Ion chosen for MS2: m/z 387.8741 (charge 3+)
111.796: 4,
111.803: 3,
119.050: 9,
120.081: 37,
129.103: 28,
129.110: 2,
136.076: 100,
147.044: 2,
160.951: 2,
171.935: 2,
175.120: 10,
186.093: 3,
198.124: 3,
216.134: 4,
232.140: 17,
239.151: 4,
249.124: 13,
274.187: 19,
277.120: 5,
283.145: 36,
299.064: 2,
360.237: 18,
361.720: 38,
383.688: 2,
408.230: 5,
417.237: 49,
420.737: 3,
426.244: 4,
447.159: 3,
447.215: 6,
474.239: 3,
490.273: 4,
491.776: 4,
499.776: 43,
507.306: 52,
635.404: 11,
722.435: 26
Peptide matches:
1) YFESKFKGR 99%
Modified residues: none
Chemical formula: C55H80N14O14
Monoisotopic mass: 1160.5978 Da
Error: +2.3 ppm
Intensity explained: 81%
Bond coverage: 8 of 8
Source protein: CD48 antigen (CD48, P09326)
Position in protein: 76-84
Order not fixed by the main ion series: none
Peak labels: F immonium 120.081 | Y immonium 136.076 | y1 175.120 | SK-H2O internal 198.124 | SK internal 216.134 | y2 232.140 | FE-CO internal 249.124 | FE internal 277.120 | a2 283.145 | y3 360.237 | y6(2+) 361.720 | y7-H2O(2+) 417.237 | y7(2+) 426.244 | y8(2+) 499.776 | y4 507.306 | y5 635.404 | y6 722.435

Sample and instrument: Material from Homo sapiens was analysed. Digestion protease: trypsin. Fragmentation | HCD.